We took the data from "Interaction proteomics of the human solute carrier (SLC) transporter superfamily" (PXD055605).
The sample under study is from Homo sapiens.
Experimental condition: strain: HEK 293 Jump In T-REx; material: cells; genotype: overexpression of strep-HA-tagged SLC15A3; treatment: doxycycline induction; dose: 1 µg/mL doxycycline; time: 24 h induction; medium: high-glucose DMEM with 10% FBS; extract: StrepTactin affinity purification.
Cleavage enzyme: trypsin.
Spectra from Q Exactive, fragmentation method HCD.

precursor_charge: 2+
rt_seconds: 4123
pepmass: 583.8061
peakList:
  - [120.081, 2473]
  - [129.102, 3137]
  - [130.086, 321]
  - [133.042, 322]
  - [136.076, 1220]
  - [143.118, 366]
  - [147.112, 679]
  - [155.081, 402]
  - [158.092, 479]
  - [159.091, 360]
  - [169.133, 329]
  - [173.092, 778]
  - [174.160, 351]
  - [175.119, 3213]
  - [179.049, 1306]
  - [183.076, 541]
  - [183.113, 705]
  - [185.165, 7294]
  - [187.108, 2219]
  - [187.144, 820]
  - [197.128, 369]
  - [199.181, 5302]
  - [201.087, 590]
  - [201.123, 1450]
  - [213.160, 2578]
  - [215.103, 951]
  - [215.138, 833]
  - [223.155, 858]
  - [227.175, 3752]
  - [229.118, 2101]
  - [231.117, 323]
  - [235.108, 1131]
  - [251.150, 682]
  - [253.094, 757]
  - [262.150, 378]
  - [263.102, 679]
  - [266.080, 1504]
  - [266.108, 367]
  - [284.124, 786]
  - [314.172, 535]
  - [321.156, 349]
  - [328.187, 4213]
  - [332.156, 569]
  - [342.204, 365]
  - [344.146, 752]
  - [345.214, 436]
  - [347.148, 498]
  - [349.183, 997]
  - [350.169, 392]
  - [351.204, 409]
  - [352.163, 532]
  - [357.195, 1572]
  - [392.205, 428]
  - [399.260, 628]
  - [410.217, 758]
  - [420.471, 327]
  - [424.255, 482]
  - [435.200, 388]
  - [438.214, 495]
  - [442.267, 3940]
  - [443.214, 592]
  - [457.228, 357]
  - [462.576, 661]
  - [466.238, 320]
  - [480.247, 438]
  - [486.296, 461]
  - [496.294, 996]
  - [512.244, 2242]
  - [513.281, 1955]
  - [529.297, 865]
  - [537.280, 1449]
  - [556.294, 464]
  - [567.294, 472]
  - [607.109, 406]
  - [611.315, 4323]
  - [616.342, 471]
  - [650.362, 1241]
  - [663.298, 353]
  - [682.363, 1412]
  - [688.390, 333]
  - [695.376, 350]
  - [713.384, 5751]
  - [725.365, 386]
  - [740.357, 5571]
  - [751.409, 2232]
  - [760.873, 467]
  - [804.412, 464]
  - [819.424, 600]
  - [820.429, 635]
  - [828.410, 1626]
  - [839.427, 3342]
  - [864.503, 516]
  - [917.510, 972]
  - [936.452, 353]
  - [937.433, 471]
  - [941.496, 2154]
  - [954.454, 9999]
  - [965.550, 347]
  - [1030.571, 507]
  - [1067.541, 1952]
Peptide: VLDVEVYSSR
ID confidence: 99%
Formula: C51H83N13O18
Mass error: -0.2 ppm
Cleavages seen: 9 of 9
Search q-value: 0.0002
Observed mass: 1165.598 Da
Residues the ladder does not order: none
Peak identities:
mz,ion
175.119,y1
262.150,y2
349.183,y3
512.244,y4
611.315,y5
740.357,y6
839.427,y7
954.454,y8
1067.541,y9
213.160,b2
328.187,b3
556.294,b5
158.092,y1-NH3
332.156,y3-NH3
937.433,y8-NH3
185.165,a2
344.146,internal DVE
350.169,internal VYS
443.214,internal DVEV
457.228,internal LDVE
136.076,imm. Y